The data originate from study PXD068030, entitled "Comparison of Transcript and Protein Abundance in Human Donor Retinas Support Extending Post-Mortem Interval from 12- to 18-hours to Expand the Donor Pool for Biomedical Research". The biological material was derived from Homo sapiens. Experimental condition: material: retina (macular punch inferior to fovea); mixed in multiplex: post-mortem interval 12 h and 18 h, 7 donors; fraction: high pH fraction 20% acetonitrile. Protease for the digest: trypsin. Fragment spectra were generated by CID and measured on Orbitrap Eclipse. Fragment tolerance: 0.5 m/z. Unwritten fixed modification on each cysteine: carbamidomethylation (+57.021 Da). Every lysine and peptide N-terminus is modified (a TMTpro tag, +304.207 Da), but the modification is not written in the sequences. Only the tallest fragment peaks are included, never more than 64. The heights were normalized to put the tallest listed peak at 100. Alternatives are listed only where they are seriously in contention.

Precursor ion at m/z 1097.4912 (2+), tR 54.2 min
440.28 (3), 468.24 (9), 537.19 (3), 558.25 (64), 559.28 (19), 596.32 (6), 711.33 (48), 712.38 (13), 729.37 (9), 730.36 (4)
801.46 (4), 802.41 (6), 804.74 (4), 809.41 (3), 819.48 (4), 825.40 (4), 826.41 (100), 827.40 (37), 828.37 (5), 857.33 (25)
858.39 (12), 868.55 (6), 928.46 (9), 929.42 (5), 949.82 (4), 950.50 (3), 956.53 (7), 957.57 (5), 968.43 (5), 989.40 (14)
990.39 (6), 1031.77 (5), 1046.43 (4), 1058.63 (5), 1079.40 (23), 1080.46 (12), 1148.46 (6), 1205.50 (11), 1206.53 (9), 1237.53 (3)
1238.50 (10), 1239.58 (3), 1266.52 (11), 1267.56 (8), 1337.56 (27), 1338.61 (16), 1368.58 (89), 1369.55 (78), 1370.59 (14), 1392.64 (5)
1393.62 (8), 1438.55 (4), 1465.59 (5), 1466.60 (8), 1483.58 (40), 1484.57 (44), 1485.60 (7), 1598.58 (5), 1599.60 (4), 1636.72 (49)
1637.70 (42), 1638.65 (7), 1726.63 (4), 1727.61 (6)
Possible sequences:
1) YQDN[Deamidated]YGGYAPSDGYYR 99%
Elemental formula: C93[13C]7H133N21[15N]2O33
Explained intensity: 83%
Cleavages seen: 9 of 15
Source protein: Synaptic vesicle glycoprotein 2B (SV2B, Q7L1I2)
Residues: 6-21
Neutral mass: 2192.968 Da
Order not fixed by the main ion series: G7-Y8, P10-D12, G13-R16
Peak assignments: a1 (440.28) | b1 (468.24) | y9-H2O++ (537.19) | y4 (558.25) | y4 isotope (559.28) | b2 (596.32) | b3 (711.33) | b3 isotope (712.38) | b4-NH3 (809.41) | b4 (826.41) | b4 isotope (827.40) | y7 (857.33) | y7 isotope (858.39) | y8 (928.46) | y8 isotope (929.42) | b5 (989.40) | b5 isotope (990.39) | b6 (1046.43) | y10 (1148.46) | y11 (1205.50) | y11 isotope (1206.53) | a8 (1238.50) | b8 (1266.52) | b8 isotope (1267.56) | b9 (1337.56) | b9 isotope (1338.61) | y12 (1368.58) | y12 isotope (1369.55) | y13-H2O (1465.59) | y13-NH3 (1466.60) | y13 (1483.58) | y13 isotope (1484.57) | y14 (1598.58) | y14 isotope (1599.60) | b12 (1636.72) | b12 isotope (1637.70) | y15 (1726.63)